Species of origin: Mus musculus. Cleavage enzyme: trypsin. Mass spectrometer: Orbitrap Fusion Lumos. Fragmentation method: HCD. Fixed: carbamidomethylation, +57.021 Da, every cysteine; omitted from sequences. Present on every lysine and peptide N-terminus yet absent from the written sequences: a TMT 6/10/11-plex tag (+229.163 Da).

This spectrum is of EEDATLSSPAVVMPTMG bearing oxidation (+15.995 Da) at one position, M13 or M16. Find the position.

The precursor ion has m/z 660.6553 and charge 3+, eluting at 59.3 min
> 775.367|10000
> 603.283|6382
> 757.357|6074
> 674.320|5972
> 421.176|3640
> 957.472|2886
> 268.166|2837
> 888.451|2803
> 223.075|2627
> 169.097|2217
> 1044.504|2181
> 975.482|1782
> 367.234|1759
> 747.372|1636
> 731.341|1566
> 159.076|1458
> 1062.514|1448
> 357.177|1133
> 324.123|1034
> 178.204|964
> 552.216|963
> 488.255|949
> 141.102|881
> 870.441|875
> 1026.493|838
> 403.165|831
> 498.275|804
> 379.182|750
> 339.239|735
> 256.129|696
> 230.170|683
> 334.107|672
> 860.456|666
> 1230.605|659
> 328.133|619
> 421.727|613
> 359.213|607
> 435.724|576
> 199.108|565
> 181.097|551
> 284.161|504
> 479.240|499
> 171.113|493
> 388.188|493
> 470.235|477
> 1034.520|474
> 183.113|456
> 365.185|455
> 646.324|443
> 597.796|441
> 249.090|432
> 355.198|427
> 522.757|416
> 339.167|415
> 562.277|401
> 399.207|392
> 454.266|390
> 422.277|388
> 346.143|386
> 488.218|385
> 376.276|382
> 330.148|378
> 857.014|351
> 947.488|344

The evidence from y2 at 223.075, y3 at 324.123 and y4 at 421.176 fits M16 and not M13. The answer is M16, corresponding to EEDATLSSPAVVMPTM(ox)G.

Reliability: confident
Matched peaks: 223.075 y2 | 324.123 y3 | 421.176 y4 | 552.216 y5 | 359.213 b1 | 488.255 b2 | 603.283 b3 | 674.320 b4 | 775.367 b5 | 888.451 b6 | 975.482 b7 | 1062.514 b8 | 1230.605 b10 | 159.076 y2-CH4SO | 357.177 y4-CH4SO | 403.165 y4-H2O | 488.218 y5-CH4SO | 757.357 b5-H2O | 870.441 b6-H2O | 957.472 b7-H2O | 1044.504 b8-H2O | 646.324 a4 | 747.372 a5 | 860.456 a6 | 947.488 a7 | 1034.520 a8 | 141.102 int PA-CO | 169.097 int PA | 171.113 int AV | 181.097 int PT-H2O | 199.108 int PT | 249.090 int TM(ox) | 256.129 int SPA | 268.166 int PAV | 328.133 int PTM(ox)-H2O | 330.148 int MPT | 346.143 int PTM(ox) | 355.198 int SPAV | 367.234 int PAVV | 498.275 int PAVVM | 230.170 tag ion